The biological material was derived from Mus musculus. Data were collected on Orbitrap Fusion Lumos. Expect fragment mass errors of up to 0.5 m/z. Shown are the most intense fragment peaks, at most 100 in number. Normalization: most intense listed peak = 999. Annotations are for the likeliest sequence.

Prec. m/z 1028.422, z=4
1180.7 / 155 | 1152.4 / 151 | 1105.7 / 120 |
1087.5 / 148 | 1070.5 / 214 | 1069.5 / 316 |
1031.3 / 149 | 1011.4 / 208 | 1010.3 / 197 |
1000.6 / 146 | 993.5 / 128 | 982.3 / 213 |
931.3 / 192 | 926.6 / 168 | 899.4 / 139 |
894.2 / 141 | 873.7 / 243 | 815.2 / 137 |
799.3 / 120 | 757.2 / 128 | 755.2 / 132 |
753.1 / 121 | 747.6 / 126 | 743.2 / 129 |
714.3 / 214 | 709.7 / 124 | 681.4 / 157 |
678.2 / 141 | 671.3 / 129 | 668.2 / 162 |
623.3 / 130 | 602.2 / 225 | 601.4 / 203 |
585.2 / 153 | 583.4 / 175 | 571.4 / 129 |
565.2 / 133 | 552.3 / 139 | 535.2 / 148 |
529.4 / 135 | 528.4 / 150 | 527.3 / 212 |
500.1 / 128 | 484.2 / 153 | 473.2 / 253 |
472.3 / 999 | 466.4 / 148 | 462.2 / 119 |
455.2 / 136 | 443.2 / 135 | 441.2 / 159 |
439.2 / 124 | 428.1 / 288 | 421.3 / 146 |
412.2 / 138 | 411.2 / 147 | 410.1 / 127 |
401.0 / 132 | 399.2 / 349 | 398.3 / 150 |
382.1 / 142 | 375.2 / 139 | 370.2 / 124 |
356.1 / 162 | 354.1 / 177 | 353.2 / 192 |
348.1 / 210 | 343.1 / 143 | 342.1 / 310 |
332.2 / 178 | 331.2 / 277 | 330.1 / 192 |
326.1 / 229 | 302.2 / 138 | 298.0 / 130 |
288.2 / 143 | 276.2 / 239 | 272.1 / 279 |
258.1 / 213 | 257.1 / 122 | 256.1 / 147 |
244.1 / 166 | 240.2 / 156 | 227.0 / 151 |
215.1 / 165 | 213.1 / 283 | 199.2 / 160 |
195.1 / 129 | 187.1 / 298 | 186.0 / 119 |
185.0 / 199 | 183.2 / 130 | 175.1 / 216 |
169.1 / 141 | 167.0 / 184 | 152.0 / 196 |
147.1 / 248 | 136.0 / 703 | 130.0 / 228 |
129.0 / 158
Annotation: y1 = 147.1 | y2 = 276.2 | y3 = 375.2 | y4 = 472.3 | y5 = 601.4 | y9 = 1069.5 | y2-18 = 258.1 | y4-17 = 455.2 | b2-18 = 213.1 | b3-18 = 342.1 | b11-98 = 1087.5 | b19^2 or b10-18 = 1000.6 | y4 M+1 = 473.2 | y9 M+1 = 1070.5
Top candidate: ETEVSKGSAES[Phospho]PDEGITTTEGEGECEQT[Phospho]PEELEPVEK
Est. probability: 20%
Close rivals: ETEVSKGSAESPDEGIT[Phospho]TTEGEGECEQT[Phospho]PEELEPVEK (confidence 5%); ETEVSKGSAESPDEGITT[Phospho]TEGEGECEQT[Phospho]PEELEPVEK (confidence 5%); ETEVSKGSAESPDEGITTT[Phospho]EGEGECEQT[Phospho]PEELEPVEK (confidence 5%); anything else (confidence 65%)
Too few site-determining ions to place the modification firmly.